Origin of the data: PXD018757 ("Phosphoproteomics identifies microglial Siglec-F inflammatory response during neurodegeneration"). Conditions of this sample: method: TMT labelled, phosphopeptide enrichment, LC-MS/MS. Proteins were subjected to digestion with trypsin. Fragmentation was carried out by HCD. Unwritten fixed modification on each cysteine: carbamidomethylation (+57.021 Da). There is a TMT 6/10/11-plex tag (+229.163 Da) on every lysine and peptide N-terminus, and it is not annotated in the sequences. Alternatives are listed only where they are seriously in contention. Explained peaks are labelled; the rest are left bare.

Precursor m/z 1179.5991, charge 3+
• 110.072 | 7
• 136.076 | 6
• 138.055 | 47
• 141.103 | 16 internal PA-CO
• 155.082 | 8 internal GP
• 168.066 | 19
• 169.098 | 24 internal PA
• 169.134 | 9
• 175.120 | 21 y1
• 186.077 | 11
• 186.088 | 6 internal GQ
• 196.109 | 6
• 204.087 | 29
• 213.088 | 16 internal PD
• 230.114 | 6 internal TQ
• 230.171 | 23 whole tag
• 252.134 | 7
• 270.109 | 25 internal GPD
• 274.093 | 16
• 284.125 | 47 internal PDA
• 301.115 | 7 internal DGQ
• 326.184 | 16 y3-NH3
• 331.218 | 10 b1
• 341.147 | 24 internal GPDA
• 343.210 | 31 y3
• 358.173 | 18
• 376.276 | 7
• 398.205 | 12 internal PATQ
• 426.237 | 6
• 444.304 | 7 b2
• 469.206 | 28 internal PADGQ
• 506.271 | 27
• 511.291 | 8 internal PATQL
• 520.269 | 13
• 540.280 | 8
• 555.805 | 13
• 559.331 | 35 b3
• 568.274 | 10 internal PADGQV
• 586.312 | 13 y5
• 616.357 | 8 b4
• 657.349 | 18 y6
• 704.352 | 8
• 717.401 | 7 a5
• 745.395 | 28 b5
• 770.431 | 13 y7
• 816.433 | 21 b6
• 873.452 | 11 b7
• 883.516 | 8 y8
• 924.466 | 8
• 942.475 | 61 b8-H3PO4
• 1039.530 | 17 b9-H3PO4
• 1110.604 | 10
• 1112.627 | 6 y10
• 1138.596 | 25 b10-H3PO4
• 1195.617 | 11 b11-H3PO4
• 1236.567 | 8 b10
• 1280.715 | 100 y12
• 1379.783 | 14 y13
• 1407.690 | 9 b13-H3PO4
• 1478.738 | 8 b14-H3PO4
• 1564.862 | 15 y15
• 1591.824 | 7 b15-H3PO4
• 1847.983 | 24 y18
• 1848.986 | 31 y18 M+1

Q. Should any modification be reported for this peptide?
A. The answer is yes: phosphorylation on S8.

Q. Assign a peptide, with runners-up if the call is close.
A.
1. TLDGEAGS(ph)PVGPDALPADGQVPATQLLAGWPAR, 0.99

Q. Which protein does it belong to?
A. Disabled homolog 2-interacting protein (Dab2ip, Q3UHC7), residues 756 to 788.

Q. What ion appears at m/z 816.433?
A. m/z 816.433 is assigned as b6, that is, the first 6 residues (TLDGEA), charge 1+.

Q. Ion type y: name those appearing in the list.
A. y1, y3, y5, y6, y7, y8, y10, y12, y13, y15 and y18.

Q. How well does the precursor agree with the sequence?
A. The expected m/z is 1179.5923, making the error +5.8 ppm.